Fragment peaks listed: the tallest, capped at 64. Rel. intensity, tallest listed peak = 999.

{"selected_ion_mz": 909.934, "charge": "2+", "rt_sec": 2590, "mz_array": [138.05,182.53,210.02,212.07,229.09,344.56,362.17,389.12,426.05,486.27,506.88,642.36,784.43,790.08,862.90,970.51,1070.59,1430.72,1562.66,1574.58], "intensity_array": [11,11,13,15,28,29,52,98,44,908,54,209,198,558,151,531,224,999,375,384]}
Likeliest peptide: NNC[Carbamidomethyl]PYTVWAAGVPAGGGK
How sure: fairly high, 90%
Modified residues: carbamidomethylation on C3
Matched intensity: 42%
Backbone bonds with an ion: 6 of 17
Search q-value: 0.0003
Order taken from the database: P4-V7, G11-V12, P13-K18
What each peak is: 486.27 is y_6, 642.36 is y_8, 784.43 is y_10, 970.51 is y_11, 229.09 is b_2, 389.12 is b_3, 212.07 is b_2-NH3, 362.17 is internal PYT

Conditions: Proteins were subjected to digestion with trypsin. Note that the instrument was Q Exactive.